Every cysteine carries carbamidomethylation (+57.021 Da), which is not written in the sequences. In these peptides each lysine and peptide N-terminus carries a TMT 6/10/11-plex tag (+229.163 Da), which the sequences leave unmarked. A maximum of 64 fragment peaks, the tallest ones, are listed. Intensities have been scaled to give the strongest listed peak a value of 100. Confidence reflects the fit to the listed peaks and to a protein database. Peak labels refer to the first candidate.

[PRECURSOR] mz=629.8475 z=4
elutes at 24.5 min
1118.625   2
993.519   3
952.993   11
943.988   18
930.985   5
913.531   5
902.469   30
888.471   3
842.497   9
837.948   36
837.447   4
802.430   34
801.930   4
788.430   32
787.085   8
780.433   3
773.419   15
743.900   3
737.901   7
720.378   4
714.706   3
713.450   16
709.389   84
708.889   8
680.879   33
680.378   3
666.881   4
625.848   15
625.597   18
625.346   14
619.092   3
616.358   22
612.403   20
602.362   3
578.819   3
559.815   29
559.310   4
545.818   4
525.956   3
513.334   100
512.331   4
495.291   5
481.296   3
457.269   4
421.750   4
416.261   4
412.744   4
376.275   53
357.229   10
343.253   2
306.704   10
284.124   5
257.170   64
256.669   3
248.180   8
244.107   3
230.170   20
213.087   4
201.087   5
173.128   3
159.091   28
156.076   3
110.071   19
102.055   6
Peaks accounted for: {"376.275": "y1 +K", "513.334": "y2 +H", "257.170": "y2(2+)", "612.403": "y3 +V", "306.704": "y3(2+)", "713.450": "y4 +T", "357.229": "y4(2+)", "842.497": "y5 +E", "421.750": "y5(2+)", "913.531": "y6 +A", "457.269": "y6(2+)", "578.819": "y8(2+) +GW", "495.291": "b4(2+)", "1118.625": "b5 +E", "559.815": "b5(2+)", "616.358": "b6(2+) +I", "680.879": "b7(2+) +E", "709.389": "b8(2+) +G", "802.430": "b9(2+) +W", "837.948": "b10(2+) +A", "902.469": "b11(2+) +E", "952.993": "b12(2+) +T", "412.744": "y5-H2O(2+)", "943.988": "b12-H2O(2+)", "993.519": "b13-H2O(2+)", "625.346": "p-H2O(4+)", "625.597": "p-NH3(4+)", "201.087": "internal AE", "244.107": "internal GW", "102.055": "immonium E", "110.071": "immonium H", "159.091": "immonium W", "230.170": "intact tag", "625.848": "p-NH3(4+) 13C"}
Putative IDs:
- EKSWEIEGWAETVHK - 0.99
Modifications: only the fixed ones | Theoretical neutral mass: 2515.3680 Da | Error: -2.8 ppm | Explained intensity: 82% | Cleavages seen: 11 of 14 | Protein match: NIPSNAP domain-containing protein (CTHT_0010700, G0S0N9) | Taxon: Chaetomium thermophilum | Measured neutral mass: 2515.361 Da

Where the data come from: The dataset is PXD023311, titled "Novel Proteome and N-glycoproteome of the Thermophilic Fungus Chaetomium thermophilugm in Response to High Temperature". Species: Thermochaetoides thermophila. Protease for the digest: trypsin. Instrument and fragmentation method: Q Exactive Plus, HCD.